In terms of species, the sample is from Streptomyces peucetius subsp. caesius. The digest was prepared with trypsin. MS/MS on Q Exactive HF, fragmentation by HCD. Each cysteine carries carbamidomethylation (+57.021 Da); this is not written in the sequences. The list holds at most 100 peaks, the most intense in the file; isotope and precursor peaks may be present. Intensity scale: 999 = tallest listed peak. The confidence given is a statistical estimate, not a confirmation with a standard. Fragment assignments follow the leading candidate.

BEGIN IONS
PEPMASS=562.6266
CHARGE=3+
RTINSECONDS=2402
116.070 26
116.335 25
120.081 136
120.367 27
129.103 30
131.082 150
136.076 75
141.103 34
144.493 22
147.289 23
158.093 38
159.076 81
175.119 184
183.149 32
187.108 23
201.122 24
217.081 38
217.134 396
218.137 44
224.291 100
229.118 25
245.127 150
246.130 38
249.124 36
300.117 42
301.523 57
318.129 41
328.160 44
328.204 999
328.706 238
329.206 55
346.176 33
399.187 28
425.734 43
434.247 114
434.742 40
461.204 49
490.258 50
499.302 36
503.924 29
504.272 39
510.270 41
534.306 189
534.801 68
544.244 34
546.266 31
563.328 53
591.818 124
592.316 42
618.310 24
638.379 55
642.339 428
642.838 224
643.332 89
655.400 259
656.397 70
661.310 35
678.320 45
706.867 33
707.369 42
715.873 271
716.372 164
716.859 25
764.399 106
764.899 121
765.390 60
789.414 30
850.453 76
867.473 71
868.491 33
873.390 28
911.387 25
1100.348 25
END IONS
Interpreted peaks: 175.119 (y1); 655.400 (y5); 328.204 (y5(2+)); 867.473 (y7); 434.247 (y7(2+)); 534.306 (y9(2+)); 591.818 (y10(2+)); 642.339 (y11(2+)); 715.873 (y12(2+)); 764.399 (y13(2+)); 159.076 (b2); 158.093 (y1-NH3); 638.379 (y5-NH3); 850.453 (y7-NH3); 425.734 (y7-NH3(2+)); 706.867 (y12-H2O(2+)); 131.082 (a2); 201.122 (TV internal); 217.081 (TD internal); 217.134 (PF-CO internal); 245.127 (PF internal); 249.124 (FT internal); 300.117 (TDT-H2O internal); 318.129 (TDT internal); 346.176 (PFT internal); 461.204 (PFTD internal); 120.081 (Imm-F); 218.137 (PF-CO internal M+1); 246.130 (PF internal M+1); 328.706 (y5(2+) M+1); 329.206 (y5(2+) M+2); 592.316 (y10(2+) M+1); 642.838 (y11(2+) M+1); 656.397 (y5 M+1); 707.369 (y12-H2O(2+) M+1); 716.372 (y12(2+) M+1); 764.899 (y13(2+) M+1)
Matches: {"SAPFTDTVPDPNRLR": "confident"}
Explained intensity: 79%
Bonds covered: 8 of 14
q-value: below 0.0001
Observed mass: 1684.858 Da
Order not shown by the fragments: S1-A2, T7-V8, P9-D10, P11-L14